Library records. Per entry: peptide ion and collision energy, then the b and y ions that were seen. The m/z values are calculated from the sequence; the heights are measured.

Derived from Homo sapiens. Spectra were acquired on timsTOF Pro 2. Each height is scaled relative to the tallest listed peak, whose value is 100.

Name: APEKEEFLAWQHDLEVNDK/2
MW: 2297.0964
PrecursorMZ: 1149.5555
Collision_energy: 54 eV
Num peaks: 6
555.277 84 b5
604.294 77 y5
969.464 100 y8
1015.509 45 b9
1201.589 99 b10
1467.723 61 y12

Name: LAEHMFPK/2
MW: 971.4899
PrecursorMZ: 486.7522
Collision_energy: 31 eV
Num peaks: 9
244.166 41 y2
391.234 39 y3
451.230 100 b4
522.274 58 y4
582.270 71 b5
659.333 64 y5
729.339 54 b6
788.376 43 y6
859.413 40 y7

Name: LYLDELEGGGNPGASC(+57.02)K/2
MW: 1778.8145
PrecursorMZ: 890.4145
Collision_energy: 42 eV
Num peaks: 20
277.155 74 b2
390.239 54 b3
394.175 34 y3
465.213 100 y4
505.266 3 b4
522.234 38 y5
619.287 69 y6
634.308 36 b5
733.330 8 y7
747.392 43 b6
790.351 30 y8
847.373 68 y9
876.435 40 b7
904.394 30 y10
933.456 45 b8
1033.437 18 y11
1146.521 30 y12
1275.563 19 y13
1315.616 10 b13
1666.738 31 y16